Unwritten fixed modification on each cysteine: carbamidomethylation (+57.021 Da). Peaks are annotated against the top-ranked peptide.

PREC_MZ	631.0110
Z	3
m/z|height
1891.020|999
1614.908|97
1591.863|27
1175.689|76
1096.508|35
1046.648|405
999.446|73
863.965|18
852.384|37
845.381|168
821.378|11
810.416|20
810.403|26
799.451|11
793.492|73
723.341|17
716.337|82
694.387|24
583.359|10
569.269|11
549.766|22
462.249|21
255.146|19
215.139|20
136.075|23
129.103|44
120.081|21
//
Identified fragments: y5 = 583.36, y7 +PL = 793.49, y9 +PR = 1046.65, y10 +E = 1175.69, y12^2 +PD = 694.39, y14 +AR = 1614.91, b6 = 716.34, b7 +E = 845.38, b9^2 +PR = 549.77, y2-NH3 = 255.15, y14-NH3^2 = 799.45, y15-NH3^2 = 863.97, parent = 1891.02, TL internal = 215.14, imm. F = 120.08
First choice: FEARPDEPRPLPTLPR
Confidence: fairly confident, 90%
Not ruled out: none
Elemental formula: C85H135N25O24; Calculated monoisotopic mass: 1890.0112 Da; Explained intensity: 86%; Backbone bonds with an ion: 6 of 15; Source protein: Transcriptional regulator ATRX homolog isoform X1 (LOC113495805, A0A7E5VQI4); Position in protein: 1765-1780; Organism: Trichoplusia ni; Precursor neutral mass: 1890.011 Da; Residues the ladder does not order: F1-E2, A3-R4, P5-D6, P8-R9, P10-L11, P12-R16

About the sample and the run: The study covers Spodoptera frugiperda and Trichoplusia ni. The sample: strain: High Five; material: cells; extract: tryptic peptides, high pH reversed-phase prefractionated; method: MaxQuant Andromeda peak list, HCD FTMS. Protease: trypsin. Where isotope peaks gave a fragment's charge, it was converted to its singly charged m/z.